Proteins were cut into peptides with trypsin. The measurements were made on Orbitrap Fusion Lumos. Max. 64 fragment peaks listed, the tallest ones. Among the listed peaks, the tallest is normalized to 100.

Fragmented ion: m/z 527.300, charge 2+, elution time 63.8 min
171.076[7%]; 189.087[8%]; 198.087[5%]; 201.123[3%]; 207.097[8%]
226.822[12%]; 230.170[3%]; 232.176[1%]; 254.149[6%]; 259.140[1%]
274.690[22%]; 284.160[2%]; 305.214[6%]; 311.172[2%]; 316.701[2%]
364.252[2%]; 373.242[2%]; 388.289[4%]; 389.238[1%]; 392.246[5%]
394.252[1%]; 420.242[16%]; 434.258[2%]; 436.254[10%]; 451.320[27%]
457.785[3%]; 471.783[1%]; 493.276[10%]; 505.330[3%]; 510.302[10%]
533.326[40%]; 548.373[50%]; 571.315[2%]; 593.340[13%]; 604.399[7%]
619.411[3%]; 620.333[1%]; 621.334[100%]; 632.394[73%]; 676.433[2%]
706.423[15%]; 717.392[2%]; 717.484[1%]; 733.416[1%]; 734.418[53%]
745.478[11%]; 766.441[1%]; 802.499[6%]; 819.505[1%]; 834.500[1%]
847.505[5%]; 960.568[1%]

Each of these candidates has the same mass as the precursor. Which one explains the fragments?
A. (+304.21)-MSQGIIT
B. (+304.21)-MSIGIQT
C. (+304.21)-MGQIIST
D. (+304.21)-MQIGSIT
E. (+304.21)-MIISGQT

(C)
Matches among the b and y ions: 1 for A, 1 for B, 6 for C, 2 for D and 1 for E.

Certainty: 0.90
Assigned peaks:
m/z 189.087: y2-H2O
m/z 207.097: y2
m/z 305.214: whole tag
m/z 436.254: b1
m/z 493.276: b2
m/z 593.340: a3
m/z 621.334: b3
m/z 706.423: a4
m/z 717.392: b4-NH3
m/z 734.418: b4
m/z 819.505: a5
m/z 847.505: b5
Probable second peptide in the scan: (+304.21)-DLVIGTGAPK(+304.21) (3+), giving y1 451.320, b2 533.326, y2 548.373, y3 619.411, b3 632.394, y4 676.433, b4 745.478, b5 802.499, y6 834.500, b7 960.568